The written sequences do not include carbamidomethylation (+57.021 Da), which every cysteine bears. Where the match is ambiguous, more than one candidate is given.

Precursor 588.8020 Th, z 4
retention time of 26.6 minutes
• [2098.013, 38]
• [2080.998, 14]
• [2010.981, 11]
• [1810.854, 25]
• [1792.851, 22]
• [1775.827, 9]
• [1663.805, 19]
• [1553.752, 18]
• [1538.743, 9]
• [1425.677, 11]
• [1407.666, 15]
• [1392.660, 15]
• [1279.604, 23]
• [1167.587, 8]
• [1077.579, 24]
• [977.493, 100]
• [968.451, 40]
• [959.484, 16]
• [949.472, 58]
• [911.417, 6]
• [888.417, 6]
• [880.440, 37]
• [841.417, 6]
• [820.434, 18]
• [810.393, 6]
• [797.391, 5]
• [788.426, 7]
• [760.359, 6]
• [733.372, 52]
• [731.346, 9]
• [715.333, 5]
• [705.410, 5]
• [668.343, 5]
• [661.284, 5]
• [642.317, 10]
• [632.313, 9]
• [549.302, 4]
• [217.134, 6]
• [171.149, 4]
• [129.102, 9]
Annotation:
- 668.343: y5
- 797.391: y6
- 841.417: y14 2+
- 911.417: y7
- 968.451: y8
- 1167.587: y10
- 1279.604: y11-NH3
- 1407.666: y12-H2O
- 1425.677: y12
- 1538.743: b14-NH3
- 1553.752: y13
- 1663.805: y14-H2O
- 1792.851: y15-H2O
- 1810.854: y15
- 2010.981: y17
- 2080.998: y18-NH3
- 2098.013: y18
Best hit: [+27.9949]-IISSIEQKEEAKGNEEHVQR, highly likely, 85%
Theoretical neutral mass: 2351.1717 Da
Mass error: +3.0 ppm
Explained intensity: 40%
Protein match: 14-3-3-like protein (P52908)
Protein positions: 65-84
Observed mass: 2351.179 Da
Residues whose order the peaks leave open: I1-I2, S4-I5, A11-K12, E16-R20

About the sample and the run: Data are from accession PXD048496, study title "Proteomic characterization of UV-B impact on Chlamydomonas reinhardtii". Organism of origin: Chlamydomonas reinhardtii. Proteins were proteolysed with trypsin. Note that the instrument was Q Exactive HF.